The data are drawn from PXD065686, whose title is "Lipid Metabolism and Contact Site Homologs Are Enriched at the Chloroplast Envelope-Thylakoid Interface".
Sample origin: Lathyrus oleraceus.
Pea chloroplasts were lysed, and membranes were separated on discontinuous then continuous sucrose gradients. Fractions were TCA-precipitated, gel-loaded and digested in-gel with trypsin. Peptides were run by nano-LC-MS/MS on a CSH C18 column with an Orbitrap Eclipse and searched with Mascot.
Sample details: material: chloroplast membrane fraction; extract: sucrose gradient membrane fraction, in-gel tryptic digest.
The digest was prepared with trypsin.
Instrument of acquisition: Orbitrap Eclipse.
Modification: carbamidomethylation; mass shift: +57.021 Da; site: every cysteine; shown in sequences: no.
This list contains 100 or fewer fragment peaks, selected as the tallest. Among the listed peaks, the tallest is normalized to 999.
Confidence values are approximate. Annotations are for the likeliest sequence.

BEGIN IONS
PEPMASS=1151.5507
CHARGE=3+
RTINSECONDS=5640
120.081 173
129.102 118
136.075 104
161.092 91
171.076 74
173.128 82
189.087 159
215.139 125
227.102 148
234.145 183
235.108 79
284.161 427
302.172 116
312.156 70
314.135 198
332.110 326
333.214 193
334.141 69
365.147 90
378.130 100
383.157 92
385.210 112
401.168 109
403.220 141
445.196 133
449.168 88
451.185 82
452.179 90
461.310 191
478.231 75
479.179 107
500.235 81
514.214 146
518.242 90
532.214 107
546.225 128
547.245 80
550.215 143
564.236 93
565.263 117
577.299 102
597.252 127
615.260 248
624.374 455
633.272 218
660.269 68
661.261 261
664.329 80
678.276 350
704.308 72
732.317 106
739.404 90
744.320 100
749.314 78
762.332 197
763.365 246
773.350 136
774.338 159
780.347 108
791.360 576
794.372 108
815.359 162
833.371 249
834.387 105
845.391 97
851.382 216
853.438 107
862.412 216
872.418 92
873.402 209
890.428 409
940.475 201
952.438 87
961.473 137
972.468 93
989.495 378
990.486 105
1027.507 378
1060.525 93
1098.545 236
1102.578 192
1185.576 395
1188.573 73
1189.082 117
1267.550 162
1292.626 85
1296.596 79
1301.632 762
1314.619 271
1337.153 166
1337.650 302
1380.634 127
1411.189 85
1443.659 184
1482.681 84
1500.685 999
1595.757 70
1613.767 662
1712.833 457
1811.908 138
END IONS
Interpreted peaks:
* 120.081 = F immonium
* 129.102 = y1-H2O
* 136.075 = Y immonium
* 161.092 = a2
* 171.076 = b2-H2O
* 189.087 = b2
* 215.139 = int(LT)
* 227.102 = int(PE)
* 234.145 = y2
* 284.161 = b3-H2O
* 302.172 = b3
* 314.135 = int(PES)
* 332.110 = int(TDD)
* 333.214 = y3
* 334.141 = int(DFA)
* 365.147 = int(SYN)
* 378.130 = int(DDF)
* 385.210 = b4-H2O
* 401.168 = int(PESS)
* 403.220 = b4
* 445.196 = int(LTDD)
* 449.168 = int(DDFA)
* 452.179 = int(SSYN)
* 461.310 = y4
* 478.231 = int(SYNL)
* 479.179 = int(TDDF)
* 500.235 = b5-H2O
* 518.242 = b5
* 615.260 = b6-H2O
* 624.374 = y5
* 633.272 = b6
* 678.276 = int(PESSYN)
* 739.404 = y6
* 762.332 = b7-H2O
* 780.347 = b7
* 833.371 = b8-H2O
* 851.382 = b8
* 853.438 = y7
* 940.475 = y8
* 1027.507 = y9
* 1098.545 = y10
* 1185.576 = y11
* 1188.573 = y22^2+
* 1189.082 = y22^2+ M+1
* 1292.626 = y24-H2O^2+
* 1296.596 = y12-H2O
* 1301.632 = y24^2+
* 1314.619 = y12
* 1337.153 = y25^2+
* 1337.650 = y25^2+ M+1
* 1443.659 = y13
* 1482.681 = y14-H2O
* 1500.685 = y14
* 1595.757 = y15-H2O
* 1613.767 = y15
* 1712.833 = y16
* 1811.908 = y17
Interpretation: TSLTDDFAPESSYNLVVLGEESASSNDYKVSK
Estimated confidence: 0.99
Precursor mass error: +4.3 ppm; Bonds covered: 24 of 31; Source protein: NAD(P)-binding domain-containing protein (KIW84_075688, A0A9D4ZZT6); Location: 278-309; Organism: Pisum sativum; Measured neutral mass: 3451.630 Da; Residues whose order the peaks leave open: T1-S2, P9-E10, S11-L15, S31-K32